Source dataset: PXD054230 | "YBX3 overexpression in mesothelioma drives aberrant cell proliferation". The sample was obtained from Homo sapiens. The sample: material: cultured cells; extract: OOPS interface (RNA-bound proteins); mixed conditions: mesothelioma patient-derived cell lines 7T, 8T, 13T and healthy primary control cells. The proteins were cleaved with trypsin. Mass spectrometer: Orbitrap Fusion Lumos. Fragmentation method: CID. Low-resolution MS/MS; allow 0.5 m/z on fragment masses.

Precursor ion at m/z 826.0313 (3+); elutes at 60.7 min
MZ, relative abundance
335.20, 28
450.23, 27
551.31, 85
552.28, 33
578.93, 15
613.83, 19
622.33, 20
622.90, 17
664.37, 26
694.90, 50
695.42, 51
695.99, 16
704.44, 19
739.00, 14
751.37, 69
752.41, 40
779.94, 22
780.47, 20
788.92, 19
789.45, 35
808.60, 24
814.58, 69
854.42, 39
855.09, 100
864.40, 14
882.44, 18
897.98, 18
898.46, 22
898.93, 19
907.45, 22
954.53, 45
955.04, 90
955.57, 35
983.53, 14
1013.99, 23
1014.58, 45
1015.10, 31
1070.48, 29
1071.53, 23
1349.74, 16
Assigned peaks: 335.20 is y2 | 450.23 is y3 | 551.31 is y4 | 664.37 is y5 | 751.37 is y6 | 882.44 is y7 | 983.53 is y8 | 1070.48 is y9 | 578.93 is b7++ | 622.33 is b8++ | 1013.99 is b15++ | 864.40 is y7-H2O | 694.90 is b9-H2O++ | 788.92 is b11-H2O++ | 854.42 is b12-H2O++ | 897.98 is b13-H2O++ | 954.53 is b14-H2O++ | 552.28 is y4 13C | 752.41 is y6 13C
Best match: [TMTpro]-GQTNC[Carbamidomethyl]YQSYSTMSITDC[Carbamidomethyl]R
Certainty: probable
Could also be: none close
Modified residues: a TMTpro tag on the N-terminus, carbamidomethylation on C5 and carbamidomethylation on C17; Share of listed intensity explained: 46%; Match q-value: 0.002; Protein match: Ribonuclease pancreatic (RNASE1, P61823); Residues: 94-111; Order not fixed by the main ion series: G1-Q7, C17-R18